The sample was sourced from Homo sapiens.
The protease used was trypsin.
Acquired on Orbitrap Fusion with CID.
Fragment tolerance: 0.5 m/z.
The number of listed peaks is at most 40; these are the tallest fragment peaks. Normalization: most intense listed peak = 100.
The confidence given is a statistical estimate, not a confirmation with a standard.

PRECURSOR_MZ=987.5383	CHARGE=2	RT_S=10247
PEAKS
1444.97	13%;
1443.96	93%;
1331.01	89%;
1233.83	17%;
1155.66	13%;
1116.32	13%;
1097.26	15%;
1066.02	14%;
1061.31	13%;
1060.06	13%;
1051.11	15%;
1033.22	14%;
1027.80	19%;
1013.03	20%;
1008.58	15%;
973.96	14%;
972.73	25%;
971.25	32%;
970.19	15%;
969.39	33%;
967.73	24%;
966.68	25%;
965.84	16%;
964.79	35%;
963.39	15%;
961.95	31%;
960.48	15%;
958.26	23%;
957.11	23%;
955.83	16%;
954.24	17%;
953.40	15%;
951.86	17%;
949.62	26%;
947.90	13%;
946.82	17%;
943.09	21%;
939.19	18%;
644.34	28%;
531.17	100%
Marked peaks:
m/z 531.17: b3
m/z 644.34: b4
m/z 951.86: b7
m/z 1233.83: y9
m/z 1331.01: y10
m/z 1443.96: y11
m/z 1444.97: y11 M+1
Top candidate: [TMT6plex]-EGDLPPLWWYIVTR (30%) or another sequence or form (70%)
Measured neutral mass: 1973.062 Da